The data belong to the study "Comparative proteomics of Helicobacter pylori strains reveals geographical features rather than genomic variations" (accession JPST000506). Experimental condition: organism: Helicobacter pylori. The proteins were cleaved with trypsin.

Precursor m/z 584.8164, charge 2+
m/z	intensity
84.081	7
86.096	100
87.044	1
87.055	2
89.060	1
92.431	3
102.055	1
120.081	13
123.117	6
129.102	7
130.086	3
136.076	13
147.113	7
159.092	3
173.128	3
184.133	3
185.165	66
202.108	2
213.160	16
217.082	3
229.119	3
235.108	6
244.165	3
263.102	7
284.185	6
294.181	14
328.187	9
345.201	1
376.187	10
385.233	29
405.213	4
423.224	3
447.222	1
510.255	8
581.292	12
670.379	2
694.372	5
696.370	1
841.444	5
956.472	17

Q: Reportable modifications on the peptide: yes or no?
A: Nope.

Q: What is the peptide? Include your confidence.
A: VIDFLASEFK
Conf.: 0.99
Could also be: none close

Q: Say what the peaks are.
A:
147.11  y1
294.18  y2
423.22  y3
510.26  y4
581.29  y5
694.37  y6
841.44  y7
956.47  y8
213.16  b2
328.19  b3
129.10  y1-H2O
130.09  y1-NH3
405.21  y3-H2O
185.17  a2
217.08  internal-SE
229.12  internal-ID
235.11  internal-DF-CO
263.10  internal-DF
376.19  internal-IDF
447.22  internal-DFLA
84.08  Imm-K-NH3
86.10  Imm-L/I
102.06  Imm-E
120.08  Imm-F

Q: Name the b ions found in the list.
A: b2 and b3.

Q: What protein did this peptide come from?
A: Chaperone protein DnaK (dnaK, P55994, Helicobacter pylori), residues 230 to 239.

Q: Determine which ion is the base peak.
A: m/z 86.096 is Imm-L/I: the immonium ion of leucine or isoleucine.

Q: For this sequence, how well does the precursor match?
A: Referenced to the computed m/z of 584.8161, the error is +0.6 ppm.